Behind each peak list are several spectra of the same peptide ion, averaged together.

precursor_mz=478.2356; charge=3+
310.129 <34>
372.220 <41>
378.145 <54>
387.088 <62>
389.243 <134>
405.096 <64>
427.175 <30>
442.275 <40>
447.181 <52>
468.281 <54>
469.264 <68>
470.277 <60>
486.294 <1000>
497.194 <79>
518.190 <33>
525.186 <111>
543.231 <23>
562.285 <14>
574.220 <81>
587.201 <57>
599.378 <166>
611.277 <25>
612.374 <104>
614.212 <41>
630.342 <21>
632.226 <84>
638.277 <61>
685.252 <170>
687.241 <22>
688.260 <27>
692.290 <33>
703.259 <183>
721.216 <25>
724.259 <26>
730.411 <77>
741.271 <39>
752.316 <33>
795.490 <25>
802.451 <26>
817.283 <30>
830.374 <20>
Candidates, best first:
- EDC[+57.0215]LNAMIPTIR (confidence 0.99)
Elemental formula: C59H101N17O20S2; Explained intensity: 66%; Stretches of unproven order: E1-C3, T10-R12
Peak identities:
389.243,y3
486.294,y4
599.378,y5
730.411,y6
405.096,b3
518.190,b4
632.226,b5
703.259,b6
372.220,y3-NH3
468.281,y4-H2O
469.264,y4-NH3
387.088,b3-H2O
614.212,b5-H2O
685.252,b6-H2O
817.283,b7-NH3

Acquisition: Taxon: Zea mays. MS2 fragmentation method: CID.